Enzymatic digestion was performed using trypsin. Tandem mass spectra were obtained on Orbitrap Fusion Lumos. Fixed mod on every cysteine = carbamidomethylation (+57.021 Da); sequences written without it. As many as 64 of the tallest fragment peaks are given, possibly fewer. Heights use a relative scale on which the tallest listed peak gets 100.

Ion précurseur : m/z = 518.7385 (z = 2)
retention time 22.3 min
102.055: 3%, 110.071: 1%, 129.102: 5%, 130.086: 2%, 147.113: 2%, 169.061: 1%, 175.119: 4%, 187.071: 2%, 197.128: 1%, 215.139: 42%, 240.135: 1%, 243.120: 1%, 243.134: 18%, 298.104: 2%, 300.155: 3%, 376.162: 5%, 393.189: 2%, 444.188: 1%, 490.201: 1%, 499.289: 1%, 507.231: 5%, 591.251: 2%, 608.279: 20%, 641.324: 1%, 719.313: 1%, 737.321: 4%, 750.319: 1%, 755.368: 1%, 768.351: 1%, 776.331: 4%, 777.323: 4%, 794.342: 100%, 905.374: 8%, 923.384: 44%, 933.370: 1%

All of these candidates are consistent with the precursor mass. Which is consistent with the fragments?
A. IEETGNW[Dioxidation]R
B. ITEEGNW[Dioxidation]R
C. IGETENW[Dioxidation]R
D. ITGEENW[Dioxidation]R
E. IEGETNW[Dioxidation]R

E = IEGETNW[Dioxidation]R. b and y ions matched: 6 for A, 5 for B, 6 for C, 5 for D and 9 for E.

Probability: 90%
Fragment assignments: {"794.342": "y6", "923.384": "y7", "215.139": "a2", "608.279": "y4", "243.134": "b2", "905.374": "y7-H2O", "507.231": "y3", "376.162": "y2-NH3", "737.321": "y5", "175.119": "y1", "777.323": "y6-NH3", "776.331": "y6-H2O", "300.155": "b3", "102.055": "imm(E)", "393.189": "y2", "591.251": "y4-NH3", "187.071": "int. EG", "169.061": "int. EG-H2O", "719.313": "y5-H2O", "490.201": "y3-NH3"}